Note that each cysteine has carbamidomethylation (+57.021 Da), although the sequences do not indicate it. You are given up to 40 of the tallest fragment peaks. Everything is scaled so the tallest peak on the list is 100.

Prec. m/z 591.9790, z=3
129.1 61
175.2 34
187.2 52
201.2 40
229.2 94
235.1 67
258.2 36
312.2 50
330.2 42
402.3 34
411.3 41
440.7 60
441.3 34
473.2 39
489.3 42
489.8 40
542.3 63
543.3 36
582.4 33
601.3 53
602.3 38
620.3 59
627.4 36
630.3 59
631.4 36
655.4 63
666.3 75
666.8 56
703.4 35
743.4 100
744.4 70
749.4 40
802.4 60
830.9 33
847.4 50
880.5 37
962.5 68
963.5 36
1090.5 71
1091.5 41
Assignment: IDTIGAIKDNLTDEQK
Posterior probability: 99%
Runners-up: nothing close
Mods: none
Chemical formula: C75H128N20O29
Monoisotopic mass: 1772.9156 Da
Precursor error: -0.2 ppm
Share of listed intensity explained: 36%
Cleavages seen: 8 of 15
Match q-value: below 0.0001
Source protein: Aspartate--tRNA(Asp/Asn) ligase (aspS, Q112K0)
Location: 371-386
Taxon: Trichodesmium erythraeum
Neutral mass: 1772.915 Da
Fragment annotation: 129.1 [y1-H2O], 201.2 [a2], 229.2 [b2], 312.2 [b3-H2O], 330.2 [b3], 620.3 [y5], 666.3 [y12^2], 830.9 [y15^2], 847.4 [y7], 962.5 [y8], 963.5 [y8 13C], 1090.5 [y9], 1091.5 [y9 13C]

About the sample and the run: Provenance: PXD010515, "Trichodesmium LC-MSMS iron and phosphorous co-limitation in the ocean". The sample is from Trichodesmium erythraeum IMS101. Sample conditions: strain: IMS101. enzyme=trypsin. Mass spectrometer: Orbitrap Fusion. Fragment masses are of low resolution, good to about 0.5 m/z.